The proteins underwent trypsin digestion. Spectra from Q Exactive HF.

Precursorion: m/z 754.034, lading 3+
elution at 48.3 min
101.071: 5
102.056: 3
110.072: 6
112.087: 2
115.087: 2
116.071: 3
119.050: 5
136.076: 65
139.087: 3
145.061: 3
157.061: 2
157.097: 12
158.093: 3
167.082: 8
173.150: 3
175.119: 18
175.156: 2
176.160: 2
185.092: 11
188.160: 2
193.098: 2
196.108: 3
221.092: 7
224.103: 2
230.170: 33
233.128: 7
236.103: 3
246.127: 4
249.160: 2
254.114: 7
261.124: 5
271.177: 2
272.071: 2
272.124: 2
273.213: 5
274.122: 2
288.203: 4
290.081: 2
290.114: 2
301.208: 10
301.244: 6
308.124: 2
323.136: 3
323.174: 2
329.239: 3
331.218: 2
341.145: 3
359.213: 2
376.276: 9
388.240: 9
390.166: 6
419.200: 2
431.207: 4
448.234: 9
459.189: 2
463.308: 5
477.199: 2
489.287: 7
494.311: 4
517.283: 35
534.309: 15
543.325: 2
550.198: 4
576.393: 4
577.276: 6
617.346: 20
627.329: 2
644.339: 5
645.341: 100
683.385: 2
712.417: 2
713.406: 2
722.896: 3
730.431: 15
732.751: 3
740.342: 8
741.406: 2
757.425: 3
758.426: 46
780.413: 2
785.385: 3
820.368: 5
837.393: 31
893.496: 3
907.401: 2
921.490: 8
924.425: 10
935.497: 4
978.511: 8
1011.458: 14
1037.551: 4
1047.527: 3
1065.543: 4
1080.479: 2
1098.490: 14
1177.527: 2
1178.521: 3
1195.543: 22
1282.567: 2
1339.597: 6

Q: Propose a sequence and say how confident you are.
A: [+229.1629]-ASEQIYGSPSSSPYEC[+57.0215]LR (confidence 0.99)

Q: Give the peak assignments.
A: 175.119 y1, 288.203 y2, 448.234 y3, 577.276 y4, 740.342 y5, 837.393 y6, 419.200 y6 2+, 924.425 y7, 1011.458 y8, 1098.490 y9, 1195.543 y10, 1282.567 y11, 1339.597 y12, 301.208 b1, 388.240 b2, 517.283 b3, 645.341 b4, 758.426 b5, 921.490 b6, 978.511 b7, 1065.543 b8, 158.093 y1-NH3, 271.177 y2-NH3, 431.207 y3-NH3, 820.368 y6-NH3, 907.401 y7-NH3, 1080.479 y9-H2O, 1177.527 y10-H2O, 1178.521 y10-NH3, 627.329 b4-H2O, 741.406 b5-NH3, 1047.527 b8-H2O, 273.213 a1, 489.287 a3, 617.346 a4, 730.431 a5, 893.496 a6, 1037.551 a8, 145.061 GS internal, 157.097 SP-CO internal, 167.082 SP-H2O internal, 185.092 SP internal, 193.098 YG-CO internal, 221.092 YG internal, 233.128 PY-CO internal, 246.127 C[+57.0215]L-CO internal, 254.114 SPS-H2O internal, 261.124 PY internal, 272.071 EC[+57.0215]-H2O internal, 272.124 SPS internal, 274.122 C[+57.0215]L internal, 290.081 EC[+57.0215] internal, 290.114 YGS-H2O internal, 308.124 YGS internal, 390.166 PYE internal, 477.199 SPYE internal, 550.198 PYEC[+57.0215] internal, 101.071 immonium Q, 102.056 immonium E, 112.087 immonium R-NH3, 136.076 immonium Y, 230.170 tag ion

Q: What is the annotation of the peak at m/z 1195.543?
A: It is y10 at m/z 1195.543: the last 10 residues (PSSSPYECLR), charge 1+.

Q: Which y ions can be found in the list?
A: y1, y2, y3, y4, y5, y6, y7, y8, y9, y10, y11 and y12.